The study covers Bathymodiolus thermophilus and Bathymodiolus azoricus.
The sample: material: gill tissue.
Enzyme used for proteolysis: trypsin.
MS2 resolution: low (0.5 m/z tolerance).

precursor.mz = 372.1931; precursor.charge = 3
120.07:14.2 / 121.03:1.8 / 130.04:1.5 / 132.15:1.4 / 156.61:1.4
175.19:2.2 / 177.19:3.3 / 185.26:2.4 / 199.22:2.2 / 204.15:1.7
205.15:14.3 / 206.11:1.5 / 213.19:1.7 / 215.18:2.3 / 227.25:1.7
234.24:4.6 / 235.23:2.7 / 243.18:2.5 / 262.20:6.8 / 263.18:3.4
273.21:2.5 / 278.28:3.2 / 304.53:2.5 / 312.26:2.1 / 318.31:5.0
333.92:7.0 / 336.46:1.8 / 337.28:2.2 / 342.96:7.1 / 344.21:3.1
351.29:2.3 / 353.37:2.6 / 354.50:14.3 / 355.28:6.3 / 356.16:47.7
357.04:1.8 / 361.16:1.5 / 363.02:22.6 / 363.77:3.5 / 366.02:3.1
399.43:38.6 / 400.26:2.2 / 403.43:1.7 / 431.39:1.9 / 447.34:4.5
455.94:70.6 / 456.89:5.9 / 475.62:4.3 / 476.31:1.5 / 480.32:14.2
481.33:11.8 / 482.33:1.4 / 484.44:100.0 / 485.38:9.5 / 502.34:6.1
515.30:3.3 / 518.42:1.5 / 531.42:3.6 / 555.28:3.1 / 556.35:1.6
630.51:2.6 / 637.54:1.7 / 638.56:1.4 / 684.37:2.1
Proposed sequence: FGLIENEHR
Confidence: near certain
Calculated monoisotopic mass: 1113.5567 Da | Error: +0.7 ppm | Share of listed intensity explained: 51% | Backbone bonds with an ion: 7 of 8
Annotated peaks:
mz,ion
484.44,y8++
455.94,y7++
399.43,y6++
205.15,b2
120.07,immonium F
318.31,b3
177.19,a2
278.28,y4++
555.28,y4
175.19,y1
312.26,y2
684.37,y5